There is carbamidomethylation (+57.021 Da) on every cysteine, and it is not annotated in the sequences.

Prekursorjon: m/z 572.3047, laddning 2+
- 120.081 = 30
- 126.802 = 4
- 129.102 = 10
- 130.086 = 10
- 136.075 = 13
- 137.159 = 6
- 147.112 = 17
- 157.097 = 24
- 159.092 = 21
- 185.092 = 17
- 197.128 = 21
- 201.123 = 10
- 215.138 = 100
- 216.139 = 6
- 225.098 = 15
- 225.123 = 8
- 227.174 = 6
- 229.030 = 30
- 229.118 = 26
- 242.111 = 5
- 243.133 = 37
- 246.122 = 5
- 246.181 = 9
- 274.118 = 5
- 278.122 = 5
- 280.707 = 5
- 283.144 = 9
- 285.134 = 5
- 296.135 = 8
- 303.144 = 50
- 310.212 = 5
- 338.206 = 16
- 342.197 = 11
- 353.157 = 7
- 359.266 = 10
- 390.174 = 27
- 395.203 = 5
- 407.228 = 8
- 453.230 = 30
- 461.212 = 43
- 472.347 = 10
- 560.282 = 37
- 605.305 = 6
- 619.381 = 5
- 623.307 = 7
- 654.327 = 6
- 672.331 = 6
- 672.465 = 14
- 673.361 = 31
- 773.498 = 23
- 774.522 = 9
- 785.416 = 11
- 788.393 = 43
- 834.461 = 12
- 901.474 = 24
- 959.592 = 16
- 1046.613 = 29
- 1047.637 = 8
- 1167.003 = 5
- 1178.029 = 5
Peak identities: 303.144 is y2 +HF, 390.174 is y3 +S, 461.212 is y4 +A, 560.282 is y5 +V, 673.361 is y6 +L, 788.393 is y7 +D, 901.474 is y8 +L, 243.133 is b2 +EL, 285.134 is y2-H2O, 225.123 is b2-H2O, 338.206 is b3-H2O, 453.230 is b4-H2O, 215.138 is a2, 201.123 is int. LD-CO, 225.098 is int. SH, 227.174 is int. LL, 229.118 is int. LD, 278.122 is int. ASH-H2O, 296.135 is int. ASH, 395.203 is int. VASH, 120.081 is Imm-F, 216.139 is a2 isotope
Call: ELLDLVASHF (99%)
Elemental formula: C53H82N12O16 | Share of listed intensity explained: 57% | Bonds covered: 7 of 9 | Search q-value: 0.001 | Observed mass: 1142.595 Da | Termini: one end was not made by the enzyme | Order not fixed by the main ion series: E1-L2, H9-F10

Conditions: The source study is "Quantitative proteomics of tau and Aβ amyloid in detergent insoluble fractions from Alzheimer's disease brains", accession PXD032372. Source organism: Homo sapiens. Cleaved with trypsin. Run on Orbitrap Eclipse, fragmented with HCD.